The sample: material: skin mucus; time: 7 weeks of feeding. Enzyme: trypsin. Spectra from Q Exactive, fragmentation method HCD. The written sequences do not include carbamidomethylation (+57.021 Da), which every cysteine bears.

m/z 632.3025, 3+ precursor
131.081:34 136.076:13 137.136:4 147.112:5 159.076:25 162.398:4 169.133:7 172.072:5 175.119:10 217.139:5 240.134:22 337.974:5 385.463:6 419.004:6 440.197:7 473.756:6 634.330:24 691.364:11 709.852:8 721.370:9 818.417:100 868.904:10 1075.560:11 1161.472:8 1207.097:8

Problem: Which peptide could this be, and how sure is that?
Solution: SAGNFEDVEKPSPAYQR (confident, 99%)

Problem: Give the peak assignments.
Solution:
131.081,a2
136.076,Imm-Y
159.076,b2
172.072,internal GN
175.119,y1
473.756,y8++
634.330,y5
709.852,y12++
721.370,y6
818.417,y7
868.904,y15++
1075.560,y9

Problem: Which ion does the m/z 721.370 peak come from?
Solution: m/z 721.370 is assigned as y6, that is, the last 6 residues (SPAYQR), charge 1+.

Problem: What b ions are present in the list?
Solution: b2.

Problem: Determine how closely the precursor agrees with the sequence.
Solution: The m/z should be 632.3025 in theory, so the error is 0.0 ppm.

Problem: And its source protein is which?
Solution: Src substrate cortactin isoform X1 (LOC106561907, A0A1S3KTU0), residues 320 to 336.